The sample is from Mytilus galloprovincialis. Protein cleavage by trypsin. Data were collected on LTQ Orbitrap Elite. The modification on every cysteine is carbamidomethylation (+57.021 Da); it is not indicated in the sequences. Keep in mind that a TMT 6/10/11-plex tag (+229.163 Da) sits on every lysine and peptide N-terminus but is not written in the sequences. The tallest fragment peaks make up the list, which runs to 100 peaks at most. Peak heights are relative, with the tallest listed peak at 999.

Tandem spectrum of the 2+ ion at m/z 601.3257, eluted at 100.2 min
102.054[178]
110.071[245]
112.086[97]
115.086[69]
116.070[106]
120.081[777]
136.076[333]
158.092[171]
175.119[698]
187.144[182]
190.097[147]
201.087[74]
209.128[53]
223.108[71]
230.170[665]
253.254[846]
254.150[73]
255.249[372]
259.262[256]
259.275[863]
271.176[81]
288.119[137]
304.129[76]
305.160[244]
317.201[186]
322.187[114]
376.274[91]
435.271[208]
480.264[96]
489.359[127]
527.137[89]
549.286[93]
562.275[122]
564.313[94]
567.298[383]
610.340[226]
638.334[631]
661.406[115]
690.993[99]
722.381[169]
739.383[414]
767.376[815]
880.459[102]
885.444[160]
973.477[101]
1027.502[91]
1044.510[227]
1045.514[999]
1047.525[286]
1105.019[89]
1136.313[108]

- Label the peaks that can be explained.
  102.054 imm E | 112.086 imm R-NH3 | 120.081 imm F | 136.076 imm Y | 158.092 y1-NH3+ | 175.119 y1+ | 201.087 internal AE | 230.170 tag ion | 288.119 internal SAE | 305.160 y2-NH3+ | 317.201 b1+ | 322.187 y2+ | 435.271 y3+ | 480.264 b2+ | 549.286 b3-H2O+ | 564.313 y4+ | 567.298 b3+ | 610.340 a4+ | 638.334 b4+ | 722.381 y6+ | 739.383 a5+ | 767.376 b5+ | 880.459 b6+ | 885.444 y7+

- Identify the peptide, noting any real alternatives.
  {"SYSAELFR": "99%"}

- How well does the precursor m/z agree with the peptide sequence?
  Theoretical m/z 601.3244; mass error +2.2 ppm.

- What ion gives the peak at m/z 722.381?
  Peak at m/z 722.381, assigned y6+: the last 6 residues (SAELFR), charge 1+.

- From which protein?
  Myosin heavy chain 6/7 (MGAL_10B040687, A0A8B6E7F9), residues 1495 to 1502; the same sequence is also encoded elsewhere (other genes: 4).

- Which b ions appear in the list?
  b1, b2, b3, b4, b5 and b6.